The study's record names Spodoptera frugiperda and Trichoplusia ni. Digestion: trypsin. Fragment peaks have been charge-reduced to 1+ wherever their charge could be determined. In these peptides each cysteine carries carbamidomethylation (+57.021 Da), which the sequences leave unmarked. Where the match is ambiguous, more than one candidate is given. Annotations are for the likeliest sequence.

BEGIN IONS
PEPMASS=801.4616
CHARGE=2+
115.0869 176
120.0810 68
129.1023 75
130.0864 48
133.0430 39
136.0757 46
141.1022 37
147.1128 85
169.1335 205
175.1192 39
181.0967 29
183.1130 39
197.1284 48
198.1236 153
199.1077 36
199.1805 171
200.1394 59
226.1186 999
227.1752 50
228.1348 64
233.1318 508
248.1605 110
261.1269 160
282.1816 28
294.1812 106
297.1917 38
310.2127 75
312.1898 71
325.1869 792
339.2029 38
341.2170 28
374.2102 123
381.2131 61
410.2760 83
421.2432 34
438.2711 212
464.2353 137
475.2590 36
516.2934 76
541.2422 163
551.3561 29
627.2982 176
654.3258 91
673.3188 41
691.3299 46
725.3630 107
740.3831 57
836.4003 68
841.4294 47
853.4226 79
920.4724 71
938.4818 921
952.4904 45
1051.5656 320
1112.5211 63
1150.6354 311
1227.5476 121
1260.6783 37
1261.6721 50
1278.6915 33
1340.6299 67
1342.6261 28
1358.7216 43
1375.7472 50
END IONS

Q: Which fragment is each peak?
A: y1 +K at 147.11 | y2 +T at 248.16 | y4 +SE at 464.24 | y5 +Y at 627.30 | y6 +I at 740.38 | y7 +T at 841.43 | y8 +P at 938.48 | y9 +L at 1051.57 | y10 +V at 1150.64 | y11 +Q at 1278.69 | y12 +P at 1375.75 | b2 +LL at 227.18 | b5 +PQV at 551.36 | y1-H2O at 129.10 | y1-NH3 at 130.09 | y8-H2O at 920.47 | y11-H2O at 1260.68 | y11-NH3 at 1261.67 | y12-NH3 at 1358.72 | a2 at 199.18 | int. LPT-H2O at 294.18 | int. VLP at 310.21 | int. LPT at 312.19 | int. PQV at 325.19 | int. LPQ at 339.20 | int. QVL at 341.22 | int. LPQV at 438.27 | int. PTIYSE at 691.33 | imm(Y) at 136.08

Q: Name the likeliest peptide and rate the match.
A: LLPQVLPTIYSETK (confidence 99%)